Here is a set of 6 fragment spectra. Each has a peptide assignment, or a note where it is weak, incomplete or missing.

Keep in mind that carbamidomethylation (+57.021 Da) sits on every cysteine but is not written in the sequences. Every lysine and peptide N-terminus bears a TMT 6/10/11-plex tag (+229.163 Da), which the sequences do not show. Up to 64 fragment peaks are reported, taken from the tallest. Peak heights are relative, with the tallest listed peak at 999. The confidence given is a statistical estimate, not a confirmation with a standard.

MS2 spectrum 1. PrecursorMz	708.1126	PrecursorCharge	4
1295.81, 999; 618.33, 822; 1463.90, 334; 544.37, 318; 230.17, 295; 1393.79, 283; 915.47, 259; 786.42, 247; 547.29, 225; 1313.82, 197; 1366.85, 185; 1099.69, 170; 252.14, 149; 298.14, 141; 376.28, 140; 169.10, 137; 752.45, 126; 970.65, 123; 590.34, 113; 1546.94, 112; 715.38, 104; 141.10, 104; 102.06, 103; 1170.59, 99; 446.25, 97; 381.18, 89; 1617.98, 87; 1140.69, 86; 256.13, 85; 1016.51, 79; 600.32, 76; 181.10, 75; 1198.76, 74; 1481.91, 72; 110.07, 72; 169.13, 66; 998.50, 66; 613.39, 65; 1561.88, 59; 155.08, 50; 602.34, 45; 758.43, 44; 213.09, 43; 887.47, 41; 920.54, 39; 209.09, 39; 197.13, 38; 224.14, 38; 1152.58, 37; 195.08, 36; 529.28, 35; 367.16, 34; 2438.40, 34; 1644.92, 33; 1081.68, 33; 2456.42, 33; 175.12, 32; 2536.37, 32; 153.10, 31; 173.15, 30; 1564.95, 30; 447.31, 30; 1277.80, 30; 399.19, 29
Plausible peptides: {"SETAPAETAT[+79.9663]PAPVEKS[+79.9663]PAK": "strong, 95%"}
PTMs: phosphorylation on T10 and phosphorylation on S17
Calculated mass: 2828.4219 Da
Labelled peaks: 102.06 -> imm(E) | 141.10 -> internal AP-CO | 169.10 -> internal AP | 169.13 -> internal PV-CO | 197.13 -> internal PV | 230.17 -> tag ion | 298.14 -> internal PAE | 376.28 -> y1 | 399.19 -> internal ETAP | 446.25 -> b2 | 447.31 -> y2 | 529.28 -> b3-H2O | 544.37 -> y3 | 547.29 -> b3 | 590.34 -> y6-H2O^2 | 600.32 -> b4-H2O | 613.39 -> y4-H3PO4 | 618.33 -> b4 | 715.38 -> b5 | 758.43 -> a6 | 786.42 -> b6 | 887.47 -> a7 | 915.47 -> b7 | 970.65 -> y5-H3PO4 | 998.50 -> b8-H2O | 1016.51 -> b8 | 1099.69 -> y6-H3PO4 | 1170.59 -> b10-H3PO4 | 1198.76 -> y7-H3PO4 | 1295.81 -> y8-H3PO4 | 1366.85 -> y9-H3PO4 | 1393.79 -> y8 | 1463.90 -> y10-H3PO4 | 1561.88 -> y10 | 1644.92 -> y11-H3PO4

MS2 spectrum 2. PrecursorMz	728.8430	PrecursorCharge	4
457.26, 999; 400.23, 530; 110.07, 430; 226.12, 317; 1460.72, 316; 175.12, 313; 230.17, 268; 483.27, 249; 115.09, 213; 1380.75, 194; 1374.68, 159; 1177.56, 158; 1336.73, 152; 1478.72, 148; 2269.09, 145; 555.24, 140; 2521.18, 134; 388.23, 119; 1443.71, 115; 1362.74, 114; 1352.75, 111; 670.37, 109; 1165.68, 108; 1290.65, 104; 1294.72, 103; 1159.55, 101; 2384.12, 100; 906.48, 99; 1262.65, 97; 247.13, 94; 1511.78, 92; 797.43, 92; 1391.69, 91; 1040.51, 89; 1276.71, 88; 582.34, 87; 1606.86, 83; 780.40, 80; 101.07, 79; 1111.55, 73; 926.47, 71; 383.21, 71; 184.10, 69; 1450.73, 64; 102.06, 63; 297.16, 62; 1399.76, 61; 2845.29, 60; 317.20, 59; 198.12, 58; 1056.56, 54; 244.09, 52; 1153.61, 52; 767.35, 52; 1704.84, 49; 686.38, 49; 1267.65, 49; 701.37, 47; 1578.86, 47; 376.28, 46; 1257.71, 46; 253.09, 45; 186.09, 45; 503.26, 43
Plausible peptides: {"SGT[+79.9663]PPRQGSITSPQANEQSVT[+79.9663]PQR": "very strong, 98%"}
PTMs: phosphorylation on T3 and phosphorylation on T21
Calculated mass: 2911.3429 Da
Labelled peaks: 101.07 -> imm(Q) | 102.06 -> imm(E) | 175.12 -> y1 | 186.09 -> internal QG | 198.12 -> internal PQ-CO | 226.12 -> internal PQ | 230.17 -> tag ion | 244.09 -> internal NE | 297.16 -> internal PQA | 317.20 -> b1 | 383.21 -> y3-NH3 | 400.23 -> y3 | 457.26 -> b3-H3PO4 | 483.27 -> y4-H3PO4 | 555.24 -> b3 | 582.34 -> y5-H3PO4 | 767.35 -> y6 | 797.43 -> y7-H3PO4 | 926.47 -> y8-H3PO4 | 1040.51 -> y9-H3PO4 | 1111.55 -> y10-H3PO4 | 1159.55 -> b9-H2O | 1177.56 -> b9 | 1262.65 -> a10 | 1290.65 -> b10 | 1380.75 -> b12-H3PO4 | 1391.69 -> b11 | 1450.73 -> a12 | 1460.72 -> b12-H2O | 1478.72 -> b12

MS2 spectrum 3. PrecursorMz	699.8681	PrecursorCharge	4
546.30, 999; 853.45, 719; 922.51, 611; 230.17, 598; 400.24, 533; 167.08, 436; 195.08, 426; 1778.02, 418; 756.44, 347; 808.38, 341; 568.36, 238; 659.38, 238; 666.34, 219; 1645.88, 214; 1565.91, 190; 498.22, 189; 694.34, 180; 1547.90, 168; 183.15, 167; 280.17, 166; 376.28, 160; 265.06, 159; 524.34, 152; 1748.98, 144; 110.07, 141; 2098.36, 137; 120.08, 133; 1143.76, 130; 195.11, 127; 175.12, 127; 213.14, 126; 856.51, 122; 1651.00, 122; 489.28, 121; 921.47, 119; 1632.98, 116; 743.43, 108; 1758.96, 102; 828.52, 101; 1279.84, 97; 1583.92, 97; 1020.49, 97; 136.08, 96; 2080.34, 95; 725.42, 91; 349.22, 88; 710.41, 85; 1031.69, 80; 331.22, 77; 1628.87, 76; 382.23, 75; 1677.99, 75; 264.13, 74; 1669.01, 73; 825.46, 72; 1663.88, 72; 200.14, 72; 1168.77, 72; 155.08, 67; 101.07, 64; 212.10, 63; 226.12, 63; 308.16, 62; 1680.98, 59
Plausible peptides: {"TS[+79.9663]PVNLPNKSSIPS[+79.9663]PIGGSLGR": "very strong, 99%"}
PTMs: phosphorylation on S2 and phosphorylation on S14
Calculated mass: 2795.4390 Da
Labelled peaks: 175.12 -> y1 | 212.10 -> internal PN | 230.17 -> tag ion | 265.06 -> internal S[+79.9663]P | 331.22 -> b1 | 400.24 -> b2-H3PO4 | 489.28 -> y5 | 498.22 -> b2 | 546.30 -> y6 | 659.38 -> y7 | 666.34 -> a4 | 694.34 -> b4 | 710.41 -> b5-H3PO4 | 743.43 -> internal PNKSS | 756.44 -> y8 | 808.38 -> b5 | 825.46 -> y9-H3PO4 | 856.51 -> internal PNKSSI | 921.47 -> b6 | 922.51 -> y10-H3PO4 | 1020.49 -> y10 | 1565.91 -> b11-H3PO4 | 1645.88 -> b11-H2O | 1663.88 -> b11 | 1758.96 -> b12-H2O | 1778.02 -> y16-H3PO4

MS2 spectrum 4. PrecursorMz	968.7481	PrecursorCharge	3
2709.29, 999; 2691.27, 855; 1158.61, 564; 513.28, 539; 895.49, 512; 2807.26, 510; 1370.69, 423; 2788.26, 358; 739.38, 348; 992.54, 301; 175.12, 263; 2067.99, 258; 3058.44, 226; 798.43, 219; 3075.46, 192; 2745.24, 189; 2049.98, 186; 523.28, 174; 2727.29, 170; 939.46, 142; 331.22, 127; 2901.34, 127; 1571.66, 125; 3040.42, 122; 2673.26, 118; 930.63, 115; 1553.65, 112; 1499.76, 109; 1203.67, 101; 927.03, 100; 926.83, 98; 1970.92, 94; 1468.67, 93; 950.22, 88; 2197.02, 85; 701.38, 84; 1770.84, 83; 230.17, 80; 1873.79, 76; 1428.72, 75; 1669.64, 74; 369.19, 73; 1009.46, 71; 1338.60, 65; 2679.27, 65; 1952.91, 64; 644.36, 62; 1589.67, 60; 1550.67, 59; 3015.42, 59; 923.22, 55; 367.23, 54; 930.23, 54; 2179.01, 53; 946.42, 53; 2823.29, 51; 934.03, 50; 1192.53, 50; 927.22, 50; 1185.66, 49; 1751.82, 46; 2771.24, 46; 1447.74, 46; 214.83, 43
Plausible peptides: {"REEGPPPPS[+79.9663]PDGASS[+79.9663]DAEPEPPSGR": "weak, 55%", "REEGPPPPS[+79.9663]PDGAS[+79.9663]SDAEPEPPSGR": "very weak, 30%"}
Too few site-determining ions to place the modification firmly.
Labelled peaks (top candidate): 175.12 -> y1 | 230.17 -> tag ion | 513.28 -> y5 | 644.36 -> b3 | 701.38 -> b4 | 739.38 -> y7 | 798.43 -> b5 | 895.49 -> b6 | 939.46 -> y9 | 992.54 -> b7 | 1158.61 -> b9-H3PO4 | 1338.60 -> y14-H3PO4 | 1370.69 -> b11-H3PO4 | 1468.67 -> b11 | 1550.67 -> y16-H3PO4

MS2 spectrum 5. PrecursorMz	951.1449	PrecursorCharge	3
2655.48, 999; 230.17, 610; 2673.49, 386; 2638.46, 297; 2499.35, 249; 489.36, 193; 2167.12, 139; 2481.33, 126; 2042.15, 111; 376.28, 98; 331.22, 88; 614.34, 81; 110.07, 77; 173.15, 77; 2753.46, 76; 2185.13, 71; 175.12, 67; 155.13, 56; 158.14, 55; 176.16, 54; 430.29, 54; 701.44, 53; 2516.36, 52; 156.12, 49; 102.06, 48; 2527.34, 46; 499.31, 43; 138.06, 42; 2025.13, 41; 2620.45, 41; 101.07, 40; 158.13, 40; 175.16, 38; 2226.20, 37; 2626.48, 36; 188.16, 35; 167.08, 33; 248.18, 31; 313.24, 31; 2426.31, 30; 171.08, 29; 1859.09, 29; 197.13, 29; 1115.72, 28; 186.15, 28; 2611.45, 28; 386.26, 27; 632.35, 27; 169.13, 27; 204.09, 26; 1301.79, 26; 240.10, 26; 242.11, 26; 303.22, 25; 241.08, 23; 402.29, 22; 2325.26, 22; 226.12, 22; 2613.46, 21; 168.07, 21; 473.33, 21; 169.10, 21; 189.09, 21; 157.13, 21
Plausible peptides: {"TVS[+79.9663]DNS[+79.9663]LSNSRGEGKPDLK": "moderate, 65%", "TVS[+79.9663]DNSLS[+79.9663]NSRGEGKPDLK": "very weak, 10%", "TVS[+79.9663]DNSLSNS[+79.9663]RGEGKPDLK": "very weak, 10%", "TVSDNS[+79.9663]LS[+79.9663]NSRGEGKPDLK": "very weak, 5%"}
Too few site-determining ions to place the modification firmly.
Labelled peaks (top candidate): 102.06 -> imm(E) | 230.17 -> tag ion | 303.22 -> a1 | 331.22 -> b1 | 376.28 -> y1 | 402.29 -> a2 | 430.29 -> b2 | 489.36 -> y2 | 499.31 -> b3-H3PO4 | 614.34 -> b4-H3PO4 | 701.44 -> y4 | 1115.72 -> y6 | 1301.79 -> y8 | 1859.09 -> y13 | 2042.15 -> y15-H3PO4

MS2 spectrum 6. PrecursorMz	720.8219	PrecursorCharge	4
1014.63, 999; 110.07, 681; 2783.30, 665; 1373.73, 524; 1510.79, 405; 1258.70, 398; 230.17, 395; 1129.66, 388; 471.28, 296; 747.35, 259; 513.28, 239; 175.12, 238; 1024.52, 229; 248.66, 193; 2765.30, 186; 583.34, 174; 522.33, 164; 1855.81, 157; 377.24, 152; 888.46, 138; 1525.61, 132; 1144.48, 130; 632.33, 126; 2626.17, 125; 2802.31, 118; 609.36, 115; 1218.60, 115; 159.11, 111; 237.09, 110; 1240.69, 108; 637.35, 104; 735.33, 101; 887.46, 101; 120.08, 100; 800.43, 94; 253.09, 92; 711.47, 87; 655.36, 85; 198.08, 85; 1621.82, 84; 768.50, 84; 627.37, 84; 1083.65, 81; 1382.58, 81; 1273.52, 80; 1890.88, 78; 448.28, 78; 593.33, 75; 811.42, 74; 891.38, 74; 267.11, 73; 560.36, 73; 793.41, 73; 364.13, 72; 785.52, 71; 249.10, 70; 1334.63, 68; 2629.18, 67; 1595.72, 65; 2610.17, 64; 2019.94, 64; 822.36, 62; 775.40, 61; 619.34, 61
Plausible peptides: {"ATS[+79.9663]PSSSVSGDFDDGHHSVSTPGPSR": "moderate, 80%", "AT[+79.9663]SPSSSVSGDFDDGHHSVSTPGPSR": "very weak, 10%"}
Too few site-determining ions to place the modification firmly.
Labelled peaks (top candidate): 110.07 -> imm(H) | 120.08 -> imm(F) | 175.12 -> y1 | 230.17 -> tag ion | 471.28 -> b3-H3PO4 | 513.28 -> y5 | 655.36 -> b5-H3PO4 | 735.33 -> b5-H2O | 800.43 -> y8 | 822.36 -> b22^3 | 887.46 -> y9 | 1024.52 -> y10 | 1218.60 -> y12 | 1595.72 -> y15

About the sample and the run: Taxonomy: Homo sapiens. Peptides were produced with trypsin as the protease. Instrument of acquisition: Q Exactive HF-X. Charge deconvolution was applied to those fragments whose charge was readable.